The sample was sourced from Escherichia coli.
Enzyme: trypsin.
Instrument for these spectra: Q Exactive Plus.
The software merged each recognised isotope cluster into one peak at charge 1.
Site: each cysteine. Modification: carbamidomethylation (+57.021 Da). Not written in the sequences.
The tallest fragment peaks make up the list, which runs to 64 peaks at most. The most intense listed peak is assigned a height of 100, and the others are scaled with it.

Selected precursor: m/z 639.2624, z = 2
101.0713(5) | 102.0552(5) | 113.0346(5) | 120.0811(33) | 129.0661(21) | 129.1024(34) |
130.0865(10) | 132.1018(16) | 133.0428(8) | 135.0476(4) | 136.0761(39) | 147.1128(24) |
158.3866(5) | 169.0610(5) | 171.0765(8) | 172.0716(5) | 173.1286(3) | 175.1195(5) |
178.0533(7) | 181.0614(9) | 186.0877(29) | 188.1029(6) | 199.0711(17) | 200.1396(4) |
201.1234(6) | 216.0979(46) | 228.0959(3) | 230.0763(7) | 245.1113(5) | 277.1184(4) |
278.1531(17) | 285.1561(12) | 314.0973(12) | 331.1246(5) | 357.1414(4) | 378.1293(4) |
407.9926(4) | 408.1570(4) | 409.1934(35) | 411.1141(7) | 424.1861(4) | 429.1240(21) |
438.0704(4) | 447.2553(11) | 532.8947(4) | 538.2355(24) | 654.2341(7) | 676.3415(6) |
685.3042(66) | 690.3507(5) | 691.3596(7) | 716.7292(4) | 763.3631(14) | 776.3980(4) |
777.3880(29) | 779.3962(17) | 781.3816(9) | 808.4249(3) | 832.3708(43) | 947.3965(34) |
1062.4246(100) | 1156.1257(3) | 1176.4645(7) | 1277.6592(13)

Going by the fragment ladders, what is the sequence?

With m/z 639.2624 and charge 2+, the precursor has a neutral mass of 1276.510 Da.

Stepping through the y ions from the C-terminus, beginning from water plus a proton (19.018):
y1 147.1128: +128.0950 = K
y2 278.1531: +131.0403 = M
y3 409.1934: +131.0403 = M
y4 538.2355: +129.0421 = E
y5 685.3042: +147.0687 = F
y6 832.3708: +147.0666 = F
y7 947.3965: +115.0257 = D
y8 1062.4246: +115.0281 = D
y9 1176.4645: +114.0399 = N
Remainder from the last y ion to MH+: 101.05 = T

b series, N-terminal residue first, counted from a proton (1.007):
b2 216.0979: +215.0906 = a gap that may be N + T, or Q + S (this step gives no order)
b3 331.1246: +115.0267 = D

TNDDFFEMMK matches; calculated mass 1276.510 Da.

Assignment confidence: confident, 99%
Peaks accounted for: 147.1128 [y1], 278.1531 [y2], 409.1934 [y3], 538.2355 [y4], 685.3042 [y5], 832.3708 [y6], 947.3965 [y7], 1062.4246 [y8], 1176.4645 [y9], 216.0979 [b2], 331.1246 [b3], 129.1024 [y1-H2O], 130.0865 [y1-NH3], 199.0711 [b2-NH3], 314.0973 [b3-NH3], 429.1240 [b4-NH3], 188.1029 [a2], 230.0763 [internal ND], 277.1184 [internal FE], 378.1293 [internal DDF], 408.1570 [internal FEM], 424.1861 [internal FFE], 102.0552 [imm(E)], 120.0811 [imm(F)]